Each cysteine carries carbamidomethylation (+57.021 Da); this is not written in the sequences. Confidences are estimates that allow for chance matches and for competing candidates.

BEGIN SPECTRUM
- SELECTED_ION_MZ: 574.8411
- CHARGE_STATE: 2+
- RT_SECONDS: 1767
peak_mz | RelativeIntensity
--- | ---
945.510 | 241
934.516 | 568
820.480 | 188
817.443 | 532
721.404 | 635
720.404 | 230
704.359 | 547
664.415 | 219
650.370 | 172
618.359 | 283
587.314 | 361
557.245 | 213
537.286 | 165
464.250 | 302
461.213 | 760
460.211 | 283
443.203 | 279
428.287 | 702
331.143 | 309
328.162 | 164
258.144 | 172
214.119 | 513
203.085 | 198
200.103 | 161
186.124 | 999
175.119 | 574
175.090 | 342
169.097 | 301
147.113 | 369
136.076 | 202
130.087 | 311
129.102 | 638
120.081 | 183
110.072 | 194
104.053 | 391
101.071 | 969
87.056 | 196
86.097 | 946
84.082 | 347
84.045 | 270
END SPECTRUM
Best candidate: TGVQVHVPALK
Estimated confidence: 0.90
Modified residues: none
Formula: C52H89N15O14
Calculated mass: 1147.6713 Da
Explained intensity: 37%
Cleavages seen: 4 of 10
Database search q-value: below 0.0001
Protein match: Lipoprotein (MXAN_5508, Q1D122)
Organism: Myxococcus xanthus
Order taken from the database: T1-V3, Q4-V5, H6-V7, P8-L10
Peaks accounted for:
84.045  Q-NH3 immonium
84.082  K-NH3 immonium
86.097  L/I immonium
101.071  Q immonium
110.072  H immonium
129.102  y1-H2O
130.087  y1-NH3
147.113  y1
258.144  b3
428.287  y4
664.415  y6
721.404  b7

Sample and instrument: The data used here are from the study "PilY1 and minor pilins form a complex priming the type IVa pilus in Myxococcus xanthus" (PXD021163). Origin (species): Myxococcus xanthus DK 1622. Sample details: strain: DK1622 derivative. Digestion of the proteins employed trypsin. Run on Q Exactive.